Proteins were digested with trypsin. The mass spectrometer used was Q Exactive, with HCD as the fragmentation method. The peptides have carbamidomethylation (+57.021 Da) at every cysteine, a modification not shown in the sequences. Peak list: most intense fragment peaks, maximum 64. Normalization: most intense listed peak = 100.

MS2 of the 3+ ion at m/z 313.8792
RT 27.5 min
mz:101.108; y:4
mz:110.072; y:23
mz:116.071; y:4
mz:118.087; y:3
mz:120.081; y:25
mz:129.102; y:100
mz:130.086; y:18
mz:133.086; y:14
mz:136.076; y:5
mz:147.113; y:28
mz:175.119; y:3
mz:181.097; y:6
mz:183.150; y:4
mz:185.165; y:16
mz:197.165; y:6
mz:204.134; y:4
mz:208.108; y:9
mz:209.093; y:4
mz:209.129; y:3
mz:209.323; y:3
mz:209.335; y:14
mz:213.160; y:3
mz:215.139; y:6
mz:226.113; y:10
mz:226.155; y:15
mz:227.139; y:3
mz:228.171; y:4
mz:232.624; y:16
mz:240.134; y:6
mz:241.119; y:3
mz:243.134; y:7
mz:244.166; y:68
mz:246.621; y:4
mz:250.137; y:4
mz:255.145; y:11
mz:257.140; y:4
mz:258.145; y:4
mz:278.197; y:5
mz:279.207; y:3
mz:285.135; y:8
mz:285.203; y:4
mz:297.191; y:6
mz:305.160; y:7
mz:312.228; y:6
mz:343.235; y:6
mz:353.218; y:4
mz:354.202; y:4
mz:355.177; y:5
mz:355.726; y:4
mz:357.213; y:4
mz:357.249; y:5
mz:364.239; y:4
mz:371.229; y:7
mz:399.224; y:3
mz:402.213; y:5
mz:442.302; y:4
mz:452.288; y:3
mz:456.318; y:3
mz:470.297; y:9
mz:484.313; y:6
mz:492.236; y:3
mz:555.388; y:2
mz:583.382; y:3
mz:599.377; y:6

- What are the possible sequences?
  * LVKELLPK 0.99

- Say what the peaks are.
  101.108 imm(K)
129.102 y1-H2O
130.086 y1-NH3
147.113 y1
185.165 a2
213.160 b2
226.155 y2-H2O
227.139 y2-NH3
244.166 y2
353.218 int. KEL-H2O
355.726 y6-NH3 2+
357.213 int. VKE
357.249 y3
364.239 y6 2+
371.229 int. KEL
442.302 a4
452.288 b4-H2O
470.297 b4
484.313 int. KELL
555.388 a5
583.382 b5
599.377 y5

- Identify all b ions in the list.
  b2, b4 and b5.

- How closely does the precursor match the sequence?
  Error in ppm: -0.7 (calculated m/z 313.8794).

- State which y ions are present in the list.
  y1, y2, y3, y5 and y6.